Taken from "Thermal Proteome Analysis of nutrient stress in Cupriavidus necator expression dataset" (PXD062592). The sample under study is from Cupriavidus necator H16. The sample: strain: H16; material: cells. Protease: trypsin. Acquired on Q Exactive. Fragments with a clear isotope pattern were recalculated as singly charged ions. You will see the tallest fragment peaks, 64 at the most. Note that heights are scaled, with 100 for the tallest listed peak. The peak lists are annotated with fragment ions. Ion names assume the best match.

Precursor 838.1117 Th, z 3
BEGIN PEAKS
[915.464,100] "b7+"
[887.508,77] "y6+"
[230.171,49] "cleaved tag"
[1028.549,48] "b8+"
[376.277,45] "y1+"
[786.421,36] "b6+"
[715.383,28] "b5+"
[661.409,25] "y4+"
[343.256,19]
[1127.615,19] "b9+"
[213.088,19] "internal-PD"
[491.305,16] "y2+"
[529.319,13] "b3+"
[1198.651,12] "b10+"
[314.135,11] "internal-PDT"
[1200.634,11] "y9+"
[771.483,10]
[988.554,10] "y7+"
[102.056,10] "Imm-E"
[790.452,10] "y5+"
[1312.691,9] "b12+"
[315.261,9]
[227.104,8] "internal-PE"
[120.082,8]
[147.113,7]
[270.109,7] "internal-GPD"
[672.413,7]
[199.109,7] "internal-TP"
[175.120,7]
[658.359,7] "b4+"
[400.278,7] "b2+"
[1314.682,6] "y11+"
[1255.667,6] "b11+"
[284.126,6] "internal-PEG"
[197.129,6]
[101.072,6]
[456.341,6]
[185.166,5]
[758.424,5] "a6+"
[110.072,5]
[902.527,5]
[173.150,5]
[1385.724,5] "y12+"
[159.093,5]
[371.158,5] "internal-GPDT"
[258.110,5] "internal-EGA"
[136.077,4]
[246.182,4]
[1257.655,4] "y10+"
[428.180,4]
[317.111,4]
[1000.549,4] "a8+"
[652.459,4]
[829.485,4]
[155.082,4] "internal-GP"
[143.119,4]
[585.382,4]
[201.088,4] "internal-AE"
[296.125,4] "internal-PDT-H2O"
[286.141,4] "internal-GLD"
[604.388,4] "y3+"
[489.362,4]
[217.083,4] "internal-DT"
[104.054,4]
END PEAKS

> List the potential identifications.
  [TMT6plex]-GLEEGAELVAGGPDTPEGLDK[TMT6plex] (confidence 0.98)